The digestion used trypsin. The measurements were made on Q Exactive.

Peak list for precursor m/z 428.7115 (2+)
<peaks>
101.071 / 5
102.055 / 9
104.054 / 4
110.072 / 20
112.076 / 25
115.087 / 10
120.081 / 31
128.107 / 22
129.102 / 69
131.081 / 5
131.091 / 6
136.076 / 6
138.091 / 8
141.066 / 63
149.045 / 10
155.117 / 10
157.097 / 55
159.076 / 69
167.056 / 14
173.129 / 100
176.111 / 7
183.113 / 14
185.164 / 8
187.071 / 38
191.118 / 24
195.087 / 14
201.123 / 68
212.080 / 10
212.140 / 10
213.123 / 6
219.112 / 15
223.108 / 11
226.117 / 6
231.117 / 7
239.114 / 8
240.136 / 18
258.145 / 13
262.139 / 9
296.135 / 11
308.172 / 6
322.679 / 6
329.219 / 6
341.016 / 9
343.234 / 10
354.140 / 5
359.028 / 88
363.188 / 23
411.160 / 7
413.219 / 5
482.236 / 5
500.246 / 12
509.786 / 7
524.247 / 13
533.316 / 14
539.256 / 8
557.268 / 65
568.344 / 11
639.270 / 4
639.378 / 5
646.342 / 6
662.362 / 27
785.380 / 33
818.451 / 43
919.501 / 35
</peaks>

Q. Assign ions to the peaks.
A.
262.139  y2+ +DK
363.188  y3+ +T
500.246  y4+ +H
557.268  y5+ +G
785.380  y7+ +DL
187.071  b2+ +AD
129.102  y1-H2O+
482.236  y4-H2O+
539.256  y5-H2O+
159.076  a2+
296.135  int(GHT)
308.172  int(LGH)
354.140  int(HTD)
411.160  int(GHTD)
110.072  imm. H

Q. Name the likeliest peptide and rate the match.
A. ADLGHTDK 99%

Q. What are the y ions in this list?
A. y2, y3, y4, y5 and y7.

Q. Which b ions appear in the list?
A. b2.

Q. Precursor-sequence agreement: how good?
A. The computed m/z is 428.7116; the error is therefore -0.2 ppm.

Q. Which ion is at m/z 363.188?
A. The peak at m/z 363.188 belongs to y3+, i.e. the last 3 residues (TDK), charge 1+.